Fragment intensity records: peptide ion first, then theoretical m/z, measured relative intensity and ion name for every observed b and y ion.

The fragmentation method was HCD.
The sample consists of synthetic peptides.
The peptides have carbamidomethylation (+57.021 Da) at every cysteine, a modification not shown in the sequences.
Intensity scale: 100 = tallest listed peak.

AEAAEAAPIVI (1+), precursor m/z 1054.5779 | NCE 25
[923.483, 10%] [b10]
[854.498, 1%] [y9]
[824.415, 11%] [b9]
[783.461, 1%] [y8]
[712.424, 1%] [y7]
[711.331, 7%] [b8]
[614.278, 65%] [b7]
[583.381, 2%] [y6]
[543.241, 46%] [b6]
[512.344, 18%] [y5]
[472.204, 11%] [b5]
[441.307, 100%] [y4]
[344.254, 1%] [y3]
[343.161, 23%] [b4]
[272.124, 15%] [b3]
[231.170, 8%] [y2]
[201.087, 4%] [b2]

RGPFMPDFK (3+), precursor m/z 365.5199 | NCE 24
[637.301, 3%] [y5]
[589.292, 8%] [b5]
[506.261, 59%] [y4]
[458.251, 100%] [b4]
[409.208, 8%] [y3]
[311.183, 3%] [b3]
[294.181, 34%] [y2]
[253.634, 20%] [y4^2]
[214.130, 9%] [b2]
[147.113, 7%] [y1]

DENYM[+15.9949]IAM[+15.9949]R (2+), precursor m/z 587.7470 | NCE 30
[930.417, 37%] [y7]
[816.374, 53%] [y6]
[669.218, 9%] [b5]
[653.311, 86%] [y5]
[522.183, 17%] [b4]
[506.276, 90%] [y4]
[465.712, 9%] [y7^2]
[408.691, 16%] [y6^2]
[393.191, 100%] [y3]
[359.120, 43%] [b3]
[322.154, 27%] [y2]
[245.077, 86%] [b2]
[175.119, 20%] [y1]

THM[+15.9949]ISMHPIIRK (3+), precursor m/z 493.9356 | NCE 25
[981.566, 2%] [y8]
[894.534, 2%] [y7]
[854.365, 12%] [b7]
[763.494, 3%] [y6]
[717.306, 13%] [b6]
[689.876, 3%] [y11^2]
[667.347, 1%] [b11^2]
[626.435, 93%] [y5]
[621.346, 100%] [y10^2]
[586.265, 4%] [b5]
[547.829, 20%] [y9^2]
[532.754, 2%] [b9^2]
[529.382, 7%] [y4]
[499.233, 5%] [b4]
[491.287, 12%] [y8^2]
[476.212, 1%] [b8^2]
[447.771, 2%] [y7^2]
[427.686, 45%] [b7^2]
[416.298, 9%] [y3]
[386.149, 9%] [b3]
[382.250, 9%] [y6^2]
[313.721, 74%] [y5^2]
[303.214, 1%] [y2]
[293.636, 1%] [b5^2]
[239.114, 55%] [b2]
[147.113, 3%] [y1]

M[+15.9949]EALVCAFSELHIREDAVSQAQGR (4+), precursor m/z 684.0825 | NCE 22
[1088.014, 8%] [b19^2]
[1087.524, 4%] [y19^2]
[1007.509, 6%] [y18^2]
[971.990, 7%] [y17^2]
[898.456, 20%] [y16^2]
[862.763, 7%] [y23^3]
[854.940, 7%] [y15^2]
[819.748, 100%] [y22^3]
[816.432, 8%] [y8]
[796.069, 74%] [y21^3]
[790.419, 9%] [y14^2]
[759.360, 28%] [b13^2]
[758.375, 89%] [y20^3]
[745.395, 4%] [y7]
[733.877, 21%] [y13^2]
[725.678, 73%] [b19^3]
[725.352, 75%] [y19^3]
[696.668, 18%] [b18^3]
[672.008, 17%] [y18^3]
[665.347, 25%] [y12^2]
[648.329, 14%] [y17^3]
[646.327, 20%] [y6]
[639.966, 13%] [b16^3]
[608.805, 9%] [y11^2]
[599.306, 7%] [y16^3]
[560.275, 10%] [b5]
[559.295, 6%] [y5]
[527.281, 5%] [y14^3]
[461.206, 22%] [b4]
[431.236, 10%] [y4]
[360.199, 4%] [y3]
[348.122, 50%] [b3]
[323.667, 3%] [y6^2]
[277.085, 52%] [b2]
[232.140, 2%] [y2]